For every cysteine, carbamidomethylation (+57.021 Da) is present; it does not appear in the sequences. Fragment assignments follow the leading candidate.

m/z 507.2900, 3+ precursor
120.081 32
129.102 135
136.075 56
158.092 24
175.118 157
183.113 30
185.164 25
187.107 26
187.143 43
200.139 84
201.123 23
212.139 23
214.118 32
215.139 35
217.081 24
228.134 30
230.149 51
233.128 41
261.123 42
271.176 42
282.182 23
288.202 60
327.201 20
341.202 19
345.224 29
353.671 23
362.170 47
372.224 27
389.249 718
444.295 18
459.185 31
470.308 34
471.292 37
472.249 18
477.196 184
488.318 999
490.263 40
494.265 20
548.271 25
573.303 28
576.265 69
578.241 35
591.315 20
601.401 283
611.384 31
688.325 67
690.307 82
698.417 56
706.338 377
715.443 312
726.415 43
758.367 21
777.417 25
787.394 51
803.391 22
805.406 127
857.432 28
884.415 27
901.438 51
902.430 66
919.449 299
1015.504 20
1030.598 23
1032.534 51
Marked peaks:
175.118,y(1) +R
288.202,y(2) +I
389.249,y(3) +T
488.318,y(4) +V
601.401,y(5) +I
715.443,y(6) +N
230.149,b(2) +KT
327.201,b(3) +P
490.263,b(4) +Y
591.315,b(5) +T
706.338,b(6) +D
353.671,b(6)++
805.406,b(7) +V
919.449,b(8) +N
1032.534,b(9) +I
158.092,y(1)-NH3
271.176,y(2)-NH3
372.224,y(3)-NH3
470.308,y(4)-H2O
471.292,y(4)-NH3
698.417,y(6)-NH3
212.139,b(2)-H2O
472.249,b(4)-H2O
573.303,b(5)-H2O
688.325,b(6)-H2O
787.394,b(7)-H2O
901.438,b(8)-H2O
902.430,b(8)-NH3
1015.504,b(9)-NH3
183.113,int(VT-H2O)
187.143,int(TI-CO)
200.139,int(NI-CO)
201.123,int(VT)
214.118,int(VN)
215.139,int(TI)
217.081,int(TD)
228.134,int(NI)
233.128,int(PY-CO)
261.123,int(PY)
362.170,int(TPY)
477.196,int(PYTD)
576.265,int(PYTDV)
690.307,int(PYTDVN)
136.075,imm Y
Plausible peptides:
#1 KTPYTDVNIVTIR (prob. 90%)
Modified residues: none; Chemical formula: C68H114N18O21; Theoretical neutral mass: 1518.8406 Da; Precursor mass error: +5.0 ppm; From protein: Isocitrate dehydrogenase [NAD] subunit alpha, mitochondrial (IDH3A, P50213); Location: 134-146; Order taken from the database: K1-T2

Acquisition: The biological material was derived from Homo sapiens. Ion dissociation was performed by HCD.